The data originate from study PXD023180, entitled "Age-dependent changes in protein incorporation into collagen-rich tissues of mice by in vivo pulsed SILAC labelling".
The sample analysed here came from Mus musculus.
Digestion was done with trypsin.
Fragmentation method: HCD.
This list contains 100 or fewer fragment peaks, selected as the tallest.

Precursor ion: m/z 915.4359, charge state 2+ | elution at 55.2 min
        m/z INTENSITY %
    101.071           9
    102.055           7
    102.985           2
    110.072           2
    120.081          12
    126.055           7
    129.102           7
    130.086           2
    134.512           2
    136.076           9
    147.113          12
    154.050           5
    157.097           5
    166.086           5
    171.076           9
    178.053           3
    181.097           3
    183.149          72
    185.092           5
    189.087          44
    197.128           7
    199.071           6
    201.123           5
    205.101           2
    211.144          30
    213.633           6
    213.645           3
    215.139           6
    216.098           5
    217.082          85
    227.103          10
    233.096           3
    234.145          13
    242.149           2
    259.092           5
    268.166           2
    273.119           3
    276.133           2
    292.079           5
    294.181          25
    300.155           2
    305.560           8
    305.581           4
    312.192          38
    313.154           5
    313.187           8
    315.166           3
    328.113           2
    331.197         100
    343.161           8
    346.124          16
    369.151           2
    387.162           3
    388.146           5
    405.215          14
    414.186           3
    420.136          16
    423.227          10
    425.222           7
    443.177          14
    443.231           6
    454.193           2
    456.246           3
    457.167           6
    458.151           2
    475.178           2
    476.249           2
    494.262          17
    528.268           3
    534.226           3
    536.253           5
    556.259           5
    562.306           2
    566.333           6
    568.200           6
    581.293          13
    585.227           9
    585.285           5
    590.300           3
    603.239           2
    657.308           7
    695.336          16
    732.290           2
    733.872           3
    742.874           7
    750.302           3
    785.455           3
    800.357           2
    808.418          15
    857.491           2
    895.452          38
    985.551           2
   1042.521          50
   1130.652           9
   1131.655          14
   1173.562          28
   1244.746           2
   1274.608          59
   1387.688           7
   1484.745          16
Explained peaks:
331.197: y3
217.082: b2
183.149: int(PI-CO)
1274.608: y11
1042.521: y9
189.087: a2
312.192: int(PIT)
895.452: y8
211.144: int(PI)
1173.562: y10
294.181: int(PIT-H2O)
494.262: y4
1484.745: y13
346.124: b3
695.336: y6
808.418: y7
443.177: b4
234.145: y2
581.293: y5
120.081: imm. F
147.113: y1
227.103: int(EP)
136.076: imm. Y
313.187: y3-H2O
1387.688: y12
657.308: b6
129.102: y1-H2O
742.874: y13^2
102.055: imm. E
197.128: int(IT-H2O)
443.231: int(PITM)
199.071: b2-H2O
215.139: int(IT)
157.097: int(PS-CO)
556.259: b5
185.092: int(PS)
201.123: int(SL)
259.092: int(EE)
590.300: int(PITMF)
528.268: a5
315.166: int(SLN)
233.096: int(TM)
733.872: y13-H2O^2
328.113: b3-H2O
205.101: int(TM-CO)
476.249: y4-H2O
130.086: y1-NH3
Shortlist:
#1 SEEPITMFSLNSYPSK - 99%
Precursor error: +1.1 ppm
Intensity explained: 77%
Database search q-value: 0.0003
Protein: Collagen alpha-3(VI) chain (Col6a3, E9PWQ3)
Protein positions: 286-301
Organism: Mus musculus
Measured neutral mass: 1828.857 Da
Cleavage: one end was not made by the enzyme
Stretches of unproven order: S1-E2